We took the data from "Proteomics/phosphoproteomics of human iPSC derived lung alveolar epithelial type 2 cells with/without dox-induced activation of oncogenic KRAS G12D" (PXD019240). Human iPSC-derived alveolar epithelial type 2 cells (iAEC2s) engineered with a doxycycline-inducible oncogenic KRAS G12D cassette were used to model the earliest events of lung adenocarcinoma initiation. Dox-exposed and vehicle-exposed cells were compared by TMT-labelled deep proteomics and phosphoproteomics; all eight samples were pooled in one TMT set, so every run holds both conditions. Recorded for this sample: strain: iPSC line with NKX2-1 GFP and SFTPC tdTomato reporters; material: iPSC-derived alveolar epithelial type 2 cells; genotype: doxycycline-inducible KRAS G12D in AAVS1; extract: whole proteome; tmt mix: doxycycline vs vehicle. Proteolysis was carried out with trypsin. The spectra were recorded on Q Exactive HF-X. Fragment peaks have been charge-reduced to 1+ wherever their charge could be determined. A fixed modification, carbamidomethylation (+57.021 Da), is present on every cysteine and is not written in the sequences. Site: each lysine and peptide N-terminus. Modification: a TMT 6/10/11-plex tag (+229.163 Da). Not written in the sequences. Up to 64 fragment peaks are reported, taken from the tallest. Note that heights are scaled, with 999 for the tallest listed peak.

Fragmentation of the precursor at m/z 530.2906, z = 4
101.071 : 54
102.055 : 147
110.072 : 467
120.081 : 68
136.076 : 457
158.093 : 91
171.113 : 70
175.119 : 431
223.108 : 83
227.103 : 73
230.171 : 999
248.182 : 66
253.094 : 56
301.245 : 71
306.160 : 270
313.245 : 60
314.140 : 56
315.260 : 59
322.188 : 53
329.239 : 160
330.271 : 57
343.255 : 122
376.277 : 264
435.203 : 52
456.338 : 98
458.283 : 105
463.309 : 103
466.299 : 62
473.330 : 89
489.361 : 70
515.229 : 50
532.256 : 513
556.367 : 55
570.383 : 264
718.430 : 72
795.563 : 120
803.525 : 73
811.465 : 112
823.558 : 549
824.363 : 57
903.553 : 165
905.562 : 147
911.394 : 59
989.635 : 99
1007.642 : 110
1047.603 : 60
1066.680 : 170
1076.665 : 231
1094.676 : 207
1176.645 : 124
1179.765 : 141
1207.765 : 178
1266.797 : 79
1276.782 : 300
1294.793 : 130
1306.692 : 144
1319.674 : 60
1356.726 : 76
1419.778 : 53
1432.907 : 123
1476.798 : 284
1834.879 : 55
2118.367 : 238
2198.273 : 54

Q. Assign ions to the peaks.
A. y1 175.119; y2 306.160; y3 435.203; y4 532.256; y6 824.363; y7 911.394; b1 329.239; b2 466.299; b3 823.558; b5 1007.642; b6 1094.676; b7 1207.765; b8 1294.793; y1-NH3 158.093; y4-NH3 515.229; b5-H2O 989.635; b6-H2O 1076.665; b8-H2O 1276.782; a1 301.245; a3 795.563; a6 1066.680; a7 1179.765; a8 1266.797; internal EP 227.103; immonium E 102.055; immonium H 110.072; immonium Y 136.076; intact tag 230.171

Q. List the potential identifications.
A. VHKPSSLSYEPEMR
Posterior probability: 99%
Next best: none close

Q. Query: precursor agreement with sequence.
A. Since the calculated m/z is 530.2909, the error works out to -0.6 ppm.

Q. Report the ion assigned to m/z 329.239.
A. The signal at m/z 329.239 is annotated b1: the first residue (V), charge 1+.